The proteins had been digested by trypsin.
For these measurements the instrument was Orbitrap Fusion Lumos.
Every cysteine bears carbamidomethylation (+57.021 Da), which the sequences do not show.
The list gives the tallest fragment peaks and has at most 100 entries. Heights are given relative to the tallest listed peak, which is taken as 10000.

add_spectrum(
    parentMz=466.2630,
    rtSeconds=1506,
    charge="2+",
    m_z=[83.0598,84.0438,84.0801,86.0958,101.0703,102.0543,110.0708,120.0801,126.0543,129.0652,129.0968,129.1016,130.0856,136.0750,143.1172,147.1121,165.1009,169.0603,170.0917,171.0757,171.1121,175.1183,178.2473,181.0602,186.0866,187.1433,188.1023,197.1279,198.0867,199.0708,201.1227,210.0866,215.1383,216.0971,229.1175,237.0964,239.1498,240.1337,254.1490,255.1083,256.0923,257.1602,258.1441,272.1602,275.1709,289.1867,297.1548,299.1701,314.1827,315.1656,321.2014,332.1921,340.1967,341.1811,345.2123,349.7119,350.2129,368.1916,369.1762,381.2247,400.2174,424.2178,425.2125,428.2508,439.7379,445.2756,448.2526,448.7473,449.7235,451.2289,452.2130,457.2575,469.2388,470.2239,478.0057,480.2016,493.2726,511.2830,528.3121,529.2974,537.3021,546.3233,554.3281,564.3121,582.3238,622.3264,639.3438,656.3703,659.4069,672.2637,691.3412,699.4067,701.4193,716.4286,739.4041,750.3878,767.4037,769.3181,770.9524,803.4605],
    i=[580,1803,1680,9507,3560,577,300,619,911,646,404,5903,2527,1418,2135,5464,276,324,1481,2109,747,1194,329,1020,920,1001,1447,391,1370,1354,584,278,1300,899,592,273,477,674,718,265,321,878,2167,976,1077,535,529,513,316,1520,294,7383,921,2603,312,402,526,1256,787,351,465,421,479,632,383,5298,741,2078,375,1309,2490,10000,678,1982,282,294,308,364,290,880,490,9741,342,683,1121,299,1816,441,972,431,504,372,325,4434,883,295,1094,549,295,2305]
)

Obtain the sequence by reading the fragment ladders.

For precursor m/z 466.2630 and charge 2+: neutral mass 930.511 Da.

The y series goes from the C-terminus, and its starting value is water plus a proton (19.018):
y1 147.1121: +128.0943 = K
y2 275.1709: +128.0588 = Q
y3 332.1921: +57.0212 = G
y4 445.2756: +113.0835 = L/I
y5 546.3233: +101.0477 = T
y6 659.4069: +113.0836 = L/I
y7 716.4286: +57.0217 = G
y8 803.4605: +87.0319 = S
Step from the final y ion to the whole peptide (MH+): 128.06 = Q

The matched sequence, QSGLTLGQK, has a theoretical mass of 930.513 Da. The ladders do not distinguish L from I.

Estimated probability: 0.99
Fragment matches: 84.0438: immonium Q-NH3; 84.0801: immonium K-NH3; 86.0958: immonium L/I; 101.0703: a1+; 129.1016: y1-H2O+; 130.0856: y1-NH3+; 143.1172: internal-GL-CO; 147.1121: y1+; 171.1121: internal-GL; 186.0866: internal-GQ; 187.1433: internal-LT-CO; 188.1023: a2+; 197.1279: internal-LT-H2O; 198.0867: b2-H2O+; 199.0708: b2-NH3+; 215.1383: internal-LT; 216.0971: b2+; 254.1490: internal-GLT-H2O; 255.1083: b3-H2O+; 256.0923: b3-NH3+; 257.1602: y2-H2O+; 258.1441: y2-NH3+; 272.1602: internal-GLT; 275.1709: y2+; 299.1701: internal-LGQ; 314.1827: y3-H2O+; 315.1656: y3-NH3+; 321.2014: y6-H2O++; 332.1921: y3+; 349.7119: y7-H2O++; 368.1916: b4-H2O+; 369.1762: b4-NH3+; 400.2174: internal-TLGQ; 428.2508: y4-NH3+; 445.2756: y4+; 457.2575: prec-H2O++; 469.2388: b5-H2O+; 470.2239: b5-NH3+; 528.3121: y5-H2O+; 529.2974: y5-NH3+; 546.3233: y5+; 582.3238: b6-H2O+; 639.3438: b7-H2O+; 659.4069: y6+; 699.4067: y7-NH3+; 716.4286: y7+; 767.4037: b8-H2O+; 803.4605: y8+